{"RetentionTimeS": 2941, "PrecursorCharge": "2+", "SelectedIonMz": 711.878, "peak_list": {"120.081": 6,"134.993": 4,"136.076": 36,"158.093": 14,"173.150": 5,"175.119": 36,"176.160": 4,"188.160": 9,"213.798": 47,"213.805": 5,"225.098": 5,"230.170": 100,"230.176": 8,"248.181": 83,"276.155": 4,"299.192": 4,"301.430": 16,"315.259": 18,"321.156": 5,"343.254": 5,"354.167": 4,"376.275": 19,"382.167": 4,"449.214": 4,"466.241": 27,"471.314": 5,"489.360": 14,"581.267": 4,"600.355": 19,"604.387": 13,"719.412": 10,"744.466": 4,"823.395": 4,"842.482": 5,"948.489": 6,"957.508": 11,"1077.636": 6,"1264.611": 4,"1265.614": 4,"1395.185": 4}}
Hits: {"(tmt)-LQELEDQYR": "99%"}
Mods: a TMT 6/10/11-plex tag on the N-terminus
Molecular formula: C59[13C]4H100N15[15N]O21
Share of listed intensity explained: 50%
Bonds covered: 6 of 8
Protein: Kinesin-like protein KIF1A (Kif1a, P33173)
Observed mass: 1421.741 Da
What each peak is: immonium Y 136.076, y1-17 158.093, y1 175.119, cleaved tag 230.170, a1 315.259, y2-17 321.156, b1 343.254, y3-17 449.214, y3 466.241, b2 471.314, y4 581.267, b3 600.355, y6 823.395, b5 842.482, b6 957.508

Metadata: Sample: Mus musculus. Conditions of this sample: run type: fraction series; material: hippocampus; time: 12 months of age; extract: RIPA-insoluble fraction (8 M urea, 2% SDS); tmt mix: wild type and N40K transgenic; fraction: 32. Enzyme: trypsin. The measurements used Q Exactive HF as the mass spectrometer and HCD for fragmentation.